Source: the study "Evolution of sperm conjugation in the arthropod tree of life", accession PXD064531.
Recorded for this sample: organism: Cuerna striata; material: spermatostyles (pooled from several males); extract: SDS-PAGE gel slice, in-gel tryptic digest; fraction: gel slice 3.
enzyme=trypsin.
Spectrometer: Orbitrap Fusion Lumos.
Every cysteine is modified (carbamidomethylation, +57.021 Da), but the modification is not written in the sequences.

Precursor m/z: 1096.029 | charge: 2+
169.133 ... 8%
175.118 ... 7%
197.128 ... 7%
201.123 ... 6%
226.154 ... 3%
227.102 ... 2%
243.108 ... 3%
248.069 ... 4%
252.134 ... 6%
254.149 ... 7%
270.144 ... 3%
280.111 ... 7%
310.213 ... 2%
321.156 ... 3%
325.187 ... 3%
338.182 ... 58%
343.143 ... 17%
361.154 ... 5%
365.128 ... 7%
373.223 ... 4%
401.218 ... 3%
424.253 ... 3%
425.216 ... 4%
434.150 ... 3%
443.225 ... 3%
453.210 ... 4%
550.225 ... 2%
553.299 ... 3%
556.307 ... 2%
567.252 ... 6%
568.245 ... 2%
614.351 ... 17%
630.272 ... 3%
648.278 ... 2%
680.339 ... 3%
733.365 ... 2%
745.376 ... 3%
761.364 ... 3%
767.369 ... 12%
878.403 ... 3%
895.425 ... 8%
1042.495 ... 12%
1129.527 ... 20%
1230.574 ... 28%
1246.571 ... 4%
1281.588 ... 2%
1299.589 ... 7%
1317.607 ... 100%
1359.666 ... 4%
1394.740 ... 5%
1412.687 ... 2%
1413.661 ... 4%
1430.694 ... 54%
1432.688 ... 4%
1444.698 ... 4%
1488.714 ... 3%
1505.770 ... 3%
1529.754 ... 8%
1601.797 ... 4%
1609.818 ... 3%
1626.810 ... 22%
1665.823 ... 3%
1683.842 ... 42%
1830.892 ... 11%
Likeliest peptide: LSCFGPVISTSFQSINDYR (99%)
Modifications: only the fixed ones | Formula: C97H147N25O31S | Explained intensity: 82% | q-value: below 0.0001 | Order not shown by the fragments: L1-S2
Assigned peaks: internal PV-CO (169.133) | y1+ (175.118) | internal PV (197.128) | b2+ (201.123) | internal SC (248.069) | internal GPV (254.149) | internal PVI (310.213) | y2-NH3+ (321.156) | y2+ (338.182) | b3-H2O+ (343.143) | b3+ (361.154) | internal CFG (365.128) | internal FGPV (401.218) | internal QSIN (443.225) | y3+ (453.210) | y4-NH3+ (550.225) | y4+ (567.252) | y5+ (680.339) | a7+ (733.365) | b7+ (761.364) | y6+ (767.369) | y7-NH3+ (878.403) | y7+ (895.425) | y8+ (1042.495) | y9+ (1129.527) | y10+ (1230.574) | y11-H2O+ (1299.589) | y11+ (1317.607) | y12-H2O+ (1412.687) | y12-NH3+ (1413.661) | y12+ (1430.694) | y13+ (1529.754) | y14+ (1626.810) | y15-H2O+ (1665.823) | y15+ (1683.842) | y16+ (1830.892)